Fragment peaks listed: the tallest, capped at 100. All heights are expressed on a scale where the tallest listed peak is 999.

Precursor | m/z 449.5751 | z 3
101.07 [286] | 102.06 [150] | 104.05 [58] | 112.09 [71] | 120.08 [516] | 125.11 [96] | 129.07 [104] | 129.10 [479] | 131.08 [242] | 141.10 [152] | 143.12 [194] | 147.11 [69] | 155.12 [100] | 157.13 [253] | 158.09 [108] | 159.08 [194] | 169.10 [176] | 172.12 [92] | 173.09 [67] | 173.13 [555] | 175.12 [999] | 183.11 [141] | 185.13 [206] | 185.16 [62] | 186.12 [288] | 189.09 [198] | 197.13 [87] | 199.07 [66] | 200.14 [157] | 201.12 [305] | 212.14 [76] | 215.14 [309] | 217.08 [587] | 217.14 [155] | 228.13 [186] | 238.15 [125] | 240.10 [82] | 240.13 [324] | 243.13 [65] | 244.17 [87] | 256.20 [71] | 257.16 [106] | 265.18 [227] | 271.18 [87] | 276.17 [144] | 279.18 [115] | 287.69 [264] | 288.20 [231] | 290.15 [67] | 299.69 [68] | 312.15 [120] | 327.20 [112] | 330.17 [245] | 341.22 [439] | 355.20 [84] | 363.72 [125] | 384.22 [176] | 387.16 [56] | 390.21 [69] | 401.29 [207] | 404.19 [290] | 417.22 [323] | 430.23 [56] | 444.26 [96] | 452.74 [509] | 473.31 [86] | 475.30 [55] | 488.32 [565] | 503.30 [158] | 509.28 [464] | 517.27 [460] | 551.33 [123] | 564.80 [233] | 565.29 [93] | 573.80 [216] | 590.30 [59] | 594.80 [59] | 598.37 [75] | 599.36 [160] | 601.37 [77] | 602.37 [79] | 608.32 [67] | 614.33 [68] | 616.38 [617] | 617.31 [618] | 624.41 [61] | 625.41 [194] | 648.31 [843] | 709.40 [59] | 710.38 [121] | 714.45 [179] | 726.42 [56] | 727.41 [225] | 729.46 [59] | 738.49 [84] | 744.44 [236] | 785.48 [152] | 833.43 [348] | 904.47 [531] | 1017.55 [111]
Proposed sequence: LSEIAK[Carbamidomethyl]MLNDR (prob. 0.90)
Modified residues: carbamidomethylation on K6
Theoretical neutral mass: 1345.7024 Da
Matched intensity: 36%
Bonds covered: 9 of 10
Protein: Vitellogenin (NEMVEDRAFT_v1g205229, A7S177)
Residues: 543-553
Organism: Nematostella vectensis
Annotated peaks:
m/z 102.06: imm E
m/z 104.05: imm M
m/z 112.09: imm R-17
m/z 158.09: y1-17
m/z 173.13: a2
m/z 175.12: y1
m/z 183.11: b2-18
m/z 201.12: b2
m/z 290.15: y2
m/z 312.15: b3-18
m/z 330.17: b3
m/z 387.16: y3-17
m/z 404.19: y3
m/z 417.22: y6(2+)
m/z 452.74: y7(2+)
m/z 509.28: y8(2+)
m/z 517.27: y4
m/z 564.80: y9-18(2+)
m/z 565.29: y9-17(2+)
m/z 573.80: y9(2+)
m/z 608.32: y10-18(2+)
m/z 648.31: y5
m/z 833.43: y6
m/z 904.47: y7
m/z 1017.55: y8

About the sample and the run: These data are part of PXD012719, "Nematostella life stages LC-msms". The sample was obtained from Nematostella vectensis. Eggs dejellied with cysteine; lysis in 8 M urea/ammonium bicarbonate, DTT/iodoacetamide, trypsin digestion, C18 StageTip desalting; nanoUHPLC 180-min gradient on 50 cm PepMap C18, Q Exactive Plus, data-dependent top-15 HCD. The proteins had been digested by trypsin. MS2 fragmentation method: HCD.